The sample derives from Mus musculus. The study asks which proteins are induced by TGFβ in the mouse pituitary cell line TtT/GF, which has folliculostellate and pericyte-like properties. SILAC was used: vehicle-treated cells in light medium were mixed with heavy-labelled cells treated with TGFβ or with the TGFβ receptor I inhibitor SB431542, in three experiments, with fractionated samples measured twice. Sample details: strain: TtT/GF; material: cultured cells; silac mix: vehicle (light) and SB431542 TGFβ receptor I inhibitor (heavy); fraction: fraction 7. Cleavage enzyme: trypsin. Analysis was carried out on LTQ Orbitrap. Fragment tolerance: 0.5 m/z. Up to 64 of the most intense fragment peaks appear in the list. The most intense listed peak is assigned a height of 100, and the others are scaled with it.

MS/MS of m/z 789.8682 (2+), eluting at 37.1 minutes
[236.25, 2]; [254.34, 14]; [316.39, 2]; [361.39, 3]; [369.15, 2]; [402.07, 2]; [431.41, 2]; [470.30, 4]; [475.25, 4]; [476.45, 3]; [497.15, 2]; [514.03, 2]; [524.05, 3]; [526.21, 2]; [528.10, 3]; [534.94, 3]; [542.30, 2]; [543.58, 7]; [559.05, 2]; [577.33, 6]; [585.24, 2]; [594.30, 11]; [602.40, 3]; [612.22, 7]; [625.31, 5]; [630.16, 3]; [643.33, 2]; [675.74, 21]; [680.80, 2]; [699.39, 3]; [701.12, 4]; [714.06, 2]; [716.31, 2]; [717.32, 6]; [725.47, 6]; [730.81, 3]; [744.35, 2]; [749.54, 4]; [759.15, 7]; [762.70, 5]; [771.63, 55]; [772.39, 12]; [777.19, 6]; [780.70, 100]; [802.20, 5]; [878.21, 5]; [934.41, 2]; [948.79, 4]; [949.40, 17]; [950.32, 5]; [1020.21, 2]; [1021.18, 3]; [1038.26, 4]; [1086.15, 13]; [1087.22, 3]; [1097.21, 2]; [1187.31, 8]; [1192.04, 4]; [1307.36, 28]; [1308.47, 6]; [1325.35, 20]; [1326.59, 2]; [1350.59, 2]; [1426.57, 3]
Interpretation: EVYTHFTC[Carbamidomethyl]ATDTK[Label:13C(6)]
Confidence: 0.99
Modifications: carbamidomethylation on C8 and a heavy SILAC label on K13; Monoisotopic mass: 1577.7127 Da; Explained intensity: 63%; Backbone bonds with an ion: 10 of 12; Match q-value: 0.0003; Species: Mus musculus; Observed mass: 1577.722 Da
Fragment ions: 254.34 (y(2)), 369.15 (y(3)), 524.05 (y(5)-NH3), 543.58 (y(9)++), 594.30 (y(10)++), 612.22 (b(5)-H2O), 630.16 (b(5)), 675.74 (y(11)++), 701.12 (y(6)), 759.15 (b(6)-H2O), 777.19 (b(6)), 780.70 (parent-H2O++), 802.20 (y(7)), 878.21 (b(7)), 949.40 (y(8)), 950.32 (y(8) isotope), 1038.26 (b(8)), 1086.15 (y(9)), 1087.22 (y(9) isotope), 1187.31 (y(10)), 1307.36 (b(11)-H2O), 1308.47 (b(11)-H2O isotope), 1325.35 (b(11)), 1350.59 (y(11)), 1426.57 (b(12))